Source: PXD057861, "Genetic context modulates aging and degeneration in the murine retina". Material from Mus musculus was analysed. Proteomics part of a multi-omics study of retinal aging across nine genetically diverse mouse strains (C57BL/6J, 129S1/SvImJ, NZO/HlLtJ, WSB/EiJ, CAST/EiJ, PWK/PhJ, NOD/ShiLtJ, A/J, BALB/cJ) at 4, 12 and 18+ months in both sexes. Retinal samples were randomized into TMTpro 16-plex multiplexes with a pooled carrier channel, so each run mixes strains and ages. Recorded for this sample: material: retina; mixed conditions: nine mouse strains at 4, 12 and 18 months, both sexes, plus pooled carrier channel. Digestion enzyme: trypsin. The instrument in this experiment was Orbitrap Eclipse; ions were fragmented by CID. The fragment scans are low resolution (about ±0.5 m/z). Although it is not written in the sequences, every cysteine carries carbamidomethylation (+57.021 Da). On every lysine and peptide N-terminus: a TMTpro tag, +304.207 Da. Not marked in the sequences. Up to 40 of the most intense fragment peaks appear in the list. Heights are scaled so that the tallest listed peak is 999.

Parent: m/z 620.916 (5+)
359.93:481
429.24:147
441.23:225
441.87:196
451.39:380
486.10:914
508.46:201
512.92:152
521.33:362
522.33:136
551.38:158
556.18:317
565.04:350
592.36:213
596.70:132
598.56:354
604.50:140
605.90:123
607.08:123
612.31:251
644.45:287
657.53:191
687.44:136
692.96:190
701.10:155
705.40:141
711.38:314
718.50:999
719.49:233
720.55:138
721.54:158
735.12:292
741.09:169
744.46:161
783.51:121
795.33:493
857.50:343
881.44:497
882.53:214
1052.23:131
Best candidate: YFAGNLASGGAAGATSLCFVYPLDFAR
Match confidence: 0.90
PTMs: only the fixed ones | Matched intensity: 41% | Bond coverage: 9 of 26 | Observed mass: 3099.544 Da | Order not shown by the fragments: Y1-N5, L6-G13, C18-V20, P22-L23, D24-R27
Annotation:
359.93:481 = y6^2
429.24:147 = unassigned
441.23:225 = unassigned
441.87:196 = unassigned
451.39:380 = unassigned
486.10:914 = unassigned
508.46:201 = y4
512.92:152 = unassigned
521.33:362 = unassigned
522.33:136 = unassigned
551.38:158 = unassigned
556.18:317 = unassigned
565.04:350 = unassigned
592.36:213 = unassigned
596.70:132 = unassigned
598.56:354 = unassigned
604.50:140 = unassigned
605.90:123 = unassigned
607.08:123 = unassigned
612.31:251 = unassigned
644.45:287 = y10^2
657.53:191 = unassigned
687.44:136 = unassigned
692.96:190 = unassigned
701.10:155 = y11^2
705.40:141 = unassigned
711.38:314 = unassigned
718.50:999 = y6
719.49:233 = y6 iso1
720.55:138 = unassigned
721.54:158 = b13^2
735.12:292 = unassigned
741.09:169 = unassigned
744.46:161 = y12^2
783.51:121 = unassigned
795.33:493 = y13^2
857.50:343 = b5
881.44:497 = y7
882.53:214 = y7 iso1
1052.23:131 = b19-18^2